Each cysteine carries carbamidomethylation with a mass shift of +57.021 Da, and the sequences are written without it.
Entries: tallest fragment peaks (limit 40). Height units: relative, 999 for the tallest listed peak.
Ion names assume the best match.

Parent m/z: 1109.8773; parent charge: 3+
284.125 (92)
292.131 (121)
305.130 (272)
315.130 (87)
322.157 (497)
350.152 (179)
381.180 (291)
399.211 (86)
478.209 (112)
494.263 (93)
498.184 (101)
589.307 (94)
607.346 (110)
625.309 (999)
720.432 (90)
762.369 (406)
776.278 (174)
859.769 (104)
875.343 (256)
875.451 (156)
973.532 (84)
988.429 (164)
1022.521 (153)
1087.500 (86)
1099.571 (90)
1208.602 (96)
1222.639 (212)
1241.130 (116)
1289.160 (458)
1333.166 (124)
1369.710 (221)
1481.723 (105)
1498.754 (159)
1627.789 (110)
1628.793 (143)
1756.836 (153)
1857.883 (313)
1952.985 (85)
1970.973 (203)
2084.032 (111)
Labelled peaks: 399.211 = y3 +HSR, 625.309 = y5 +PE, 762.369 = y6 +H, 875.451 = y7 +L, 1022.521 = y8 +F, 1222.639 = y10 +LS, 1369.710 = y11 +F, 1498.754 = y12 +E, 1627.789 = y13 +E, 1756.836 = y14 +E, 1857.883 = y15 +T, 1970.973 = y16 +L, 2084.032 = y17 +L, 1289.160 = y22²⁺, 350.152 = b2 +WY, 478.209 = b3 +Q, 1481.723 = y12-NH3, 322.157 = a2, 284.125 = PAD internal, 292.131 = YQ internal, 315.130 = QAD internal, 381.180 = PPAD internal, 494.263 = PPADL internal, 607.346 = PPADLL internal, 1628.793 = y13+i
Proposed peptides:
1. WYQADSPPADLLLTEEEFLSFLHPEHSR (prob. 99%)
Mods: none
Calculated mass: 3326.5884 Da
Mass error: +6.5 ppm
Cleavages seen: 16 of 27
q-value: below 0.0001
Source protein: 45 kDa calcium-binding protein (SDF4, Q9BRK5)
Organism: Homo sapiens
Observed mass: 3326.610 Da
Residues the ladder does not order: W1-Y2, A4-S6, P7-L11, L19-S20, P24-E25, H26-R28

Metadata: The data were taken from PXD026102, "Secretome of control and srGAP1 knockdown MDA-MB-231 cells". Taxonomy: Homo sapiens. Proteolysis was carried out with trypsin. The measurements were made on Q Exactive HF.